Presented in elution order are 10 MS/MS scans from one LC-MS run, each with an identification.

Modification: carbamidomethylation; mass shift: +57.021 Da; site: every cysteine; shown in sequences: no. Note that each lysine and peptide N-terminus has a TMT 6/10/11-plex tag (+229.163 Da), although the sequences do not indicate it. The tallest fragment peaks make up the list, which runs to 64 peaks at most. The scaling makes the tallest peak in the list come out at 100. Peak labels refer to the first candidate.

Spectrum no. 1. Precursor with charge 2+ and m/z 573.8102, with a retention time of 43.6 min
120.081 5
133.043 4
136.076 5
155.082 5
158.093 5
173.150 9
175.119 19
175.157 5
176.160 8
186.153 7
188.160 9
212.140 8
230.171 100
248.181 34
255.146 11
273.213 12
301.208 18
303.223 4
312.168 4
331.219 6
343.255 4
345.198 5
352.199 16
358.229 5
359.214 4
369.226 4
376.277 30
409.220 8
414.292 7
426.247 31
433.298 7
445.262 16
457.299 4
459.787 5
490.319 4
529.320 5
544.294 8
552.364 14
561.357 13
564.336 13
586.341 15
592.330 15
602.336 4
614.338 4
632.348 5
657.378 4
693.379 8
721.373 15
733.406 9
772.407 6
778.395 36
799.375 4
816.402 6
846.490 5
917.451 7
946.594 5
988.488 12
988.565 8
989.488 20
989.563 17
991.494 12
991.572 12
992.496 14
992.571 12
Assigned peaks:
y1 +R 175.119
y3 +PP 369.226
y4 +G 426.247
y7 +NFE 816.402
b1 +T 331.219
b2 +N 445.262
b3 +F 592.330
b4 +E 721.373
b5 +G 778.395
y1-NH3 158.093
y2-NH3 255.146
y3-NH3 352.199
y4-NH3 409.220
y7-NH3 799.375
a1 303.223
a3 564.336
a4 693.379
immonium F 120.081
tag ion 230.171
Proposed peptide: TNFEGPPR
Posterior probability: 99%

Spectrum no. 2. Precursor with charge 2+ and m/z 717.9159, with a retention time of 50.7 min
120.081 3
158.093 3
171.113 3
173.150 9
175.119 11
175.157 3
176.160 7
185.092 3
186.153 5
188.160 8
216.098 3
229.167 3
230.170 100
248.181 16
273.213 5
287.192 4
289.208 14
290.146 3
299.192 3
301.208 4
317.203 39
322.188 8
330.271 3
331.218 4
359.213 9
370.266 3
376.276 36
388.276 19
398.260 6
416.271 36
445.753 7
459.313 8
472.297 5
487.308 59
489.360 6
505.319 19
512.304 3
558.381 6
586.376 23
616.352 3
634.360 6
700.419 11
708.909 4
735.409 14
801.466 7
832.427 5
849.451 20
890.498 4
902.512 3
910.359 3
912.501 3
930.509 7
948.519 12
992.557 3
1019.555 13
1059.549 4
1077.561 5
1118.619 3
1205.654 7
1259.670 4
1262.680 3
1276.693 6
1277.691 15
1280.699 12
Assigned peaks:
y1 +K 376.276
y2 +E 505.319
y3 +E 634.360
y4 +T 735.409
y5 +N 849.451
y6 +V 948.519
y7 +A 1019.555
y8 +V 1118.619
b1 +S 317.203
b2 +V 416.271
b3 +A 487.308
b4 +V 586.376
b5 +N 700.419
b6 +T 801.466
b7 +E 930.509
b8 +E 1059.549
y3-H2O 616.352
y5-NH3 832.427
b2-H2O 398.260
b7-H2O 912.501
a1 289.208
a2 388.276
a3 459.313
a4 558.381
a7 902.512
precursor-H2O++ 708.909
int VA 171.113
int NT 216.098
tag ion 230.170
Proposed peptide: SVAVNTEEK
Posterior probability: 99%

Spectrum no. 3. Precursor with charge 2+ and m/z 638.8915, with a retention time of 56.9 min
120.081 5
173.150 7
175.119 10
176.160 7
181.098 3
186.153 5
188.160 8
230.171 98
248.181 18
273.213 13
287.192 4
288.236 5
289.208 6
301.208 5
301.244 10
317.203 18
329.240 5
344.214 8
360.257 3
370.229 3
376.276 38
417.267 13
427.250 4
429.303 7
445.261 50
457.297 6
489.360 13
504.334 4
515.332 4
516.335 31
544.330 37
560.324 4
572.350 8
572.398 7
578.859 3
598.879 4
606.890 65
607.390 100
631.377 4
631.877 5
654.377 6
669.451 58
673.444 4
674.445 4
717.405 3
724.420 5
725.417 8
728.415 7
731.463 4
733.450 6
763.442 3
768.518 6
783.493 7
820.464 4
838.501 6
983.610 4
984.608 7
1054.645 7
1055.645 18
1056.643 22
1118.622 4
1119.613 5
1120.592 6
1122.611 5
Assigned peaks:
y1 +K 376.276
y2 +I 489.360
y4 +PM(ox) 733.450
b1 +S 317.203
b2 +Q 445.261
b3 +V 544.330
y3-CH4SO 572.398
y4-CH4SO 669.451
y5-CH4SO 768.518
b2-H2O 427.250
b5-CH4SO 724.420
a1 289.208
a2 417.267
a3 516.335
precursor-CH4SO++ 606.890
tag ion 230.171
Proposed peptide: SQVPM(ox)IK
Posterior probability: 95%

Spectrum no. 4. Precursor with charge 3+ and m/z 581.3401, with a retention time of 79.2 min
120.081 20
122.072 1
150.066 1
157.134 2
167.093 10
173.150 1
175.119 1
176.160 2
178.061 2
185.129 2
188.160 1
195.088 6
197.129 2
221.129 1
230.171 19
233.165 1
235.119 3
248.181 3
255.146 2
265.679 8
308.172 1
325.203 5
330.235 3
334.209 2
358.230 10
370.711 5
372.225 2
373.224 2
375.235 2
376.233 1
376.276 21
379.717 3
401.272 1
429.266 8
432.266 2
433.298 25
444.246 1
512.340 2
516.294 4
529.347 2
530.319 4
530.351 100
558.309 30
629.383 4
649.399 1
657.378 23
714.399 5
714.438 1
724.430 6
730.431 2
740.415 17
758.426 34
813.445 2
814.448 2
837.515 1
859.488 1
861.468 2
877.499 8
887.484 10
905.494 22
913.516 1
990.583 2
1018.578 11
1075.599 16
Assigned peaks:
y1 +K 376.276
y2 +G 433.298
y3 +P 530.351
y3++ 265.679
y4++ +H 334.209
y5 +G 724.430
y6 +L 837.515
b1 +Q 358.230
b2 +A 429.266
b3 +E 558.309
b4 +V 657.378
b5 +T 758.426
b6 +F 905.494
b7 +L 1018.578
b8 +G 1075.599
y3-H2O 512.340
y4-H2O 649.399
b5-H2O 740.415
b6-H2O 887.484
a1 330.235
a2 401.272
a3 530.319
a4 629.383
a5 730.431
a6 877.499
a7 990.583
int GH-CO 167.093
int GH 195.088
int HP 235.119
int LGH 308.172
immonium F 120.081
tag ion 230.171
Proposed peptide: QAEVTFLGHPGK
Posterior probability: 99%

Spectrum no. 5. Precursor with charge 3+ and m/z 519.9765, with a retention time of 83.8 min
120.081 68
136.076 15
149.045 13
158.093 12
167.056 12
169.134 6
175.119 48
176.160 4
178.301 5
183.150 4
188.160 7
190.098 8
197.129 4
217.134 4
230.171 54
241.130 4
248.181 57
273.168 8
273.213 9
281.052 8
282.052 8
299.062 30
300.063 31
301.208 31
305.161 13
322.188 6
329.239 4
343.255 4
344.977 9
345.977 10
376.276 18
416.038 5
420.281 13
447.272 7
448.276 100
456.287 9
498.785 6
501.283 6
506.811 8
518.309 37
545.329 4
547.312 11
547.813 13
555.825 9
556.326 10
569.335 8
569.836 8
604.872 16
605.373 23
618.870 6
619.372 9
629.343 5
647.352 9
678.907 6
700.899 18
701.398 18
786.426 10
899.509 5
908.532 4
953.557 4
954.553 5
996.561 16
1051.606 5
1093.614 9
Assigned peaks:
y1 +R 175.119
y2 +F 322.188
y4 +PV 518.309
y5 +E 647.352
y9++ 555.825
b1 +A 301.208
b2 +F 448.276
b3 +P 545.329
b6++ +PLR 456.287
b8++ +EP 569.335
b9++ +V 618.870
y1-NH3 158.093
y2-NH3 305.161
y4-NH3 501.283
y5-H2O 629.343
y6-NH3 786.426
y7-NH3 899.509
y8-NH3 996.561
y8-NH3++ 498.785
y9-NH3 1093.614
y9-NH3++ 547.312
a1 273.213
a2 420.281
int PV-CO 169.134
int PV 197.129
immonium F 120.081
tag ion 230.171
y9-NH3++ M+1 547.813
y9++ M+1 556.326
b8++ M+1 569.836
Proposed peptide: AFPPLREPVFR
Posterior probability: 99%

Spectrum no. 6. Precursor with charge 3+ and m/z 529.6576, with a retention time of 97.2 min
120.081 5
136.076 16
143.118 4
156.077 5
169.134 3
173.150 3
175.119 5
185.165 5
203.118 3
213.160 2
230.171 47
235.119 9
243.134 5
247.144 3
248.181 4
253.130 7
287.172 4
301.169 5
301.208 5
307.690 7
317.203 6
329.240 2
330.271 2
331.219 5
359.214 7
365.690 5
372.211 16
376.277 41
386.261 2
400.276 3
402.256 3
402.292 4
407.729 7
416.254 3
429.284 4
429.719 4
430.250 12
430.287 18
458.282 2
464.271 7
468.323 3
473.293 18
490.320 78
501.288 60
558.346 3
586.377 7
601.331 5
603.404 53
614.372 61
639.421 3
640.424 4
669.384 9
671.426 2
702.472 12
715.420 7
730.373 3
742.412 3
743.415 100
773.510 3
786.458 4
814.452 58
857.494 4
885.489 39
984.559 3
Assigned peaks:
y1 +K 376.277
y2 +N 490.320
y3 +L 603.404
y4 +V 702.472
y5 +A 773.510
b1 +E 359.214
b2 +A 430.250
b3 +A 501.288
b4 +L 614.372
b5 +E 743.415
b6 +A 814.452
b7 +A 885.489
b8 +V 984.559
y3-NH3 586.377
a1 331.219
a2 402.256
a3 473.293
a5 715.420
a6 786.458
a7 857.494
int VL-CO 185.165
int VL 213.160
int LE 243.134
tag ion 230.171
Proposed peptide: EAALEAAVLNK
Posterior probability: 99%

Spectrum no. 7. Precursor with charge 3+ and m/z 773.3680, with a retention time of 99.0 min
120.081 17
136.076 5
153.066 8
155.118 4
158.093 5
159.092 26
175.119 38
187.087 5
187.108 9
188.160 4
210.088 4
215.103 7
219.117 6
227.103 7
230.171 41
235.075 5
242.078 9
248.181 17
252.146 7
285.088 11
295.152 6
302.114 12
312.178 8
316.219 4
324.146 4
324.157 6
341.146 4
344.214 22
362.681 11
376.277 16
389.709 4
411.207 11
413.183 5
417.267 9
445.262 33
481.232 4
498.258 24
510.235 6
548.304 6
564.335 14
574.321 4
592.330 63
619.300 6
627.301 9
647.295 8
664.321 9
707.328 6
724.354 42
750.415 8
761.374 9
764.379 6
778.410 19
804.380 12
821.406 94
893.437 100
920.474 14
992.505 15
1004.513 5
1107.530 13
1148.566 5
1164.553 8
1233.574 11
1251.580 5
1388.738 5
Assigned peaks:
y1 +R 175.119
y2 +H 312.178
y3 +W 498.258
y4 +E 627.301
y5 +P 724.354
y5++ 362.681
y6 +P 821.406
y6++ 411.207
y7 +V 920.474
b1 +N 344.214
b2 +T 445.262
b3 +F 592.330
b4 +W 778.410
b5 +D 893.437
b6 +V 992.505
b7 +D 1107.530
b8 +G 1164.553
b9 +S 1251.580
y1-NH3 158.093
y2-NH3 295.152
y3-NH3 481.232
y5-NH3 707.328
y6-NH3 804.380
b3-H2O 574.321
b9-H2O 1233.574
a1 316.219
a2 417.267
a3 564.335
a4 750.415
int DV-CO 187.108
int DV 215.103
int PE 227.103
int SM(ox) 235.075
int WD 302.114
int WH 324.146
int PPE 324.157
int PEW 413.183
int PPEW 510.235
int PPEWH 647.295
immonium F 120.081
immonium W 159.092
tag ion 230.171
Proposed peptide: NTFWDVDGSM(ox)VPPEWHR
Posterior probability: 99%

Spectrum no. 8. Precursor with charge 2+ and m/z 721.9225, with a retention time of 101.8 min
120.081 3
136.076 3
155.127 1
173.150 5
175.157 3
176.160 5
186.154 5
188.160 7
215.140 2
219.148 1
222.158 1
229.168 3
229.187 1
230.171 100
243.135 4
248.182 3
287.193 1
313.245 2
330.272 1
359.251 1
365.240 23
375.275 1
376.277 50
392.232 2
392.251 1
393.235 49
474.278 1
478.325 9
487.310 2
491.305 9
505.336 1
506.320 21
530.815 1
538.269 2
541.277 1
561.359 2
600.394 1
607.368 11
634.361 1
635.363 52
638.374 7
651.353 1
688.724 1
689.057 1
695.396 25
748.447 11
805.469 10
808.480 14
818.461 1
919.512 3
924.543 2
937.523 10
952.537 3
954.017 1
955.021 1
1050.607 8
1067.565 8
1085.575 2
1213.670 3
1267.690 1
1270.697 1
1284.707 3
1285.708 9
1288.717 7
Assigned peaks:
y1 +K 376.277
y2 +D 491.305
y3 +F 638.374
y4 +G 695.396
y5 +I 808.480
y6 +E 937.523
y7 +I 1050.607
b1 +Y 393.235
b2 +I 506.320
b3 +E 635.363
b4 +I 748.447
b5 +G 805.469
b6 +F 952.537
b7 +D 1067.565
y1-NH3 359.251
y2-NH3 474.278
y6-H2O 919.512
a1 365.240
a2 478.325
a3 607.368
a6 924.543
int IE-CO 215.140
int IE 243.135
immonium F 120.081
immonium Y 136.076
tag ion 230.171
Proposed peptide: YIEIGFDK
Posterior probability: 99%

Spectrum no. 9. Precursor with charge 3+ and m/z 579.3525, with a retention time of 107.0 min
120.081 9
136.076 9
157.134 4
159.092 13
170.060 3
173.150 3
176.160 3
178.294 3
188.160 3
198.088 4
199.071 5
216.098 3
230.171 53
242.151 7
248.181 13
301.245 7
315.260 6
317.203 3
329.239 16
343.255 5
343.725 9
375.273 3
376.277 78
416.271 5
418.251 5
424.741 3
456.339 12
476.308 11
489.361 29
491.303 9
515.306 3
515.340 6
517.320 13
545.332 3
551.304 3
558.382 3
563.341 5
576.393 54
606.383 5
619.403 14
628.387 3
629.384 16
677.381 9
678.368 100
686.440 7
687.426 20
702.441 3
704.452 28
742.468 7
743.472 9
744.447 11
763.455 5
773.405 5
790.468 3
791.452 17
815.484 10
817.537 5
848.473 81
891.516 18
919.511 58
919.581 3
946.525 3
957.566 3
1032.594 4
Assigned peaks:
y1 +K 376.277
y2 +L 489.361
y3 +S 576.393
y4 +Q 704.452
y5 +I 817.537
b1 +V 329.239
b2 +F 476.308
b3 +S 563.341
b4 +D 678.368
b5 +I 791.452
b6 +G 848.473
b7 +A 919.511
b8 +I 1032.594
y3-H2O 558.382
y4-H2O 686.440
y4-NH3 687.426
y4-H2O++ 343.725
b3-H2O 545.332
a1 301.245
a5 763.455
a7 891.516
int QS-H2O 198.088
int QS 216.098
int IQ 242.151
immonium F 120.081
tag ion 230.171
Proposed peptide: VFSDIGAIQSLK
Posterior probability: 99%

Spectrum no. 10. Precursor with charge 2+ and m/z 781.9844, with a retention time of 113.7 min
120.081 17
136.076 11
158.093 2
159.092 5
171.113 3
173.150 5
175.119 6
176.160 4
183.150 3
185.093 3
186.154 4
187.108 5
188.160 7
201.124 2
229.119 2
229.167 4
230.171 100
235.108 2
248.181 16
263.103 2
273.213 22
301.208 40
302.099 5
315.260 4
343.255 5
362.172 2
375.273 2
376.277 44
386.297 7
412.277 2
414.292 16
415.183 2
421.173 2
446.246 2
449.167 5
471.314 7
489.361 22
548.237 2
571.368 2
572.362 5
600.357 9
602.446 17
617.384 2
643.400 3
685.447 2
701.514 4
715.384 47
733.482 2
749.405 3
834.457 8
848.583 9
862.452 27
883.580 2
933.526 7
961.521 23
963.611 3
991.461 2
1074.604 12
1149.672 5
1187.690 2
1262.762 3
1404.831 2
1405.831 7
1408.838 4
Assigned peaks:
y1 +K 376.277
y2 +L 489.361
y3 +L 602.446
y4 +V 701.514
y5 +F 848.583
y6 +D 963.611
y8 +GE 1149.672
y9 +I 1262.762
b1 +A 301.208
b2 +I 414.292
b3 +G 471.314
b4 +E 600.357
b5 +D 715.384
b6 +F 862.452
b7 +V 961.521
b8 +L 1074.604
b9 +L 1187.690
a1 273.213
a2 386.297
a4 572.362
a6 834.457
a7 933.526
int IG 171.113
int DF-CO 235.108
int DF 263.103
int GED 302.099
int DFV 362.172
int IGED 415.183
int GEDF 449.167
immonium F 120.081
tag ion 230.171
Proposed peptide: AIGEDFVLLK
Posterior probability: 99%

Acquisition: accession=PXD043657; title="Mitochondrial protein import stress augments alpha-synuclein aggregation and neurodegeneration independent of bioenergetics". In terms of species, the sample is from Mus musculus. Triton X-100 insoluble spinal cord fraction, EasyPep trypsin/Lys-C digestion, TMT labelling, pooled, high-pH reversed-phase fractionation into 8 fractions, 135 min nanoLC gradient, Orbitrap Fusion Lumos, MS2 at 50k resolution. Experimental condition: material: spinal cord, Triton X-100 insoluble fraction; extract: 0.5% Triton X-100 insoluble fraction. Proteins were cut into peptides with trypsin. The spectra were recorded on Orbitrap Fusion Lumos.